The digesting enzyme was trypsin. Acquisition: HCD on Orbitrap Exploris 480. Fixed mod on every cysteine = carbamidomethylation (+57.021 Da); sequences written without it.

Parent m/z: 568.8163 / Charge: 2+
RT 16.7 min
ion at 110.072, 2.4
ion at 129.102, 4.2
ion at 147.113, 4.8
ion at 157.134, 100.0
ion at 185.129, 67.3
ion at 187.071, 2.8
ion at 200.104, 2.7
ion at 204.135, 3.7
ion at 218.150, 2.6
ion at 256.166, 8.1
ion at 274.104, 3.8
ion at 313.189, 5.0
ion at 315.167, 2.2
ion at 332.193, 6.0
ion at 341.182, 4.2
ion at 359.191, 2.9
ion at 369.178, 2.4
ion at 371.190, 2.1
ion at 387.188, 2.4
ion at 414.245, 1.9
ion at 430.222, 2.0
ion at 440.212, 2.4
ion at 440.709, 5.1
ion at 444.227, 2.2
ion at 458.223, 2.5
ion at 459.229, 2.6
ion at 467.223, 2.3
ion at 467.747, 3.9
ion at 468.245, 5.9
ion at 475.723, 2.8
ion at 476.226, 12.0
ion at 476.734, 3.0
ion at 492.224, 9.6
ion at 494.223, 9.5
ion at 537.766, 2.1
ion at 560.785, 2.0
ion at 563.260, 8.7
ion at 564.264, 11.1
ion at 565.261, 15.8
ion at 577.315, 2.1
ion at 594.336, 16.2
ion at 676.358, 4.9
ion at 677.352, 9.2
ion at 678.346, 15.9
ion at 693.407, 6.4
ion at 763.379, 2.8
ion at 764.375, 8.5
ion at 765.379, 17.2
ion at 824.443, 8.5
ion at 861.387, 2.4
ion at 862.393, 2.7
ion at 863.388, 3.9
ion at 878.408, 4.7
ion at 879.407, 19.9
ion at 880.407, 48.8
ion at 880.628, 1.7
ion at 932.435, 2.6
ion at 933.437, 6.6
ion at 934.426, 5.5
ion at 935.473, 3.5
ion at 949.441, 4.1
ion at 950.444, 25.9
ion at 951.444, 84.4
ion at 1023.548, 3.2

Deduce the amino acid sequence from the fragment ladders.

Neutral mass 1135.618 Da (precursor m/z 568.8163, 2+).

We read the y series from the C-terminus, starting from water plus a proton (19.018):
y1 147.113: +128.095 = K
y(n) 594.336: +447.223 = a stretch that the mass alone does not identify
y(n) 693.407: +99.071 = V
y(n) 824.443: +131.036 = M
y(n) 1023.548: +199.105 = a gap consistent with A + Q
Last y -> MH+ (whole peptide): 113.08 = L/I

b-ion ladder, read starting at the N-terminus, from a single proton (1.007):
b2 185.129: +184.122 = a gap consistent with A + L/I
b3 313.189: +128.060 = Q
b4 444.227: +131.038 = M

From b 185.129, y 1023.548 and the neutral mass: 71.04 = A

From these steps alone: LAQMV[447.223 Da]K. Mass does not tell L from I, so L stands for either.

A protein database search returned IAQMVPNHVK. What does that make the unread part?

447.223: PNHV, 447.223 by calculation
The whole peptide comes to 1135.617 Da, against 1135.618 measured.

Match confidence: confident, 99%
Identified fragments: 147.113 is y1; 594.336 is y5; 693.407 is y6; 824.443 is y7; 1023.548 is y9; 185.129 is b2; 313.189 is b3; 444.227 is b4; 129.102 is y1-18; 577.315 is y5-17; 935.473 is y8-17; 468.245 is y8-17(2+); 157.134 is a2; 110.072 is Imm-H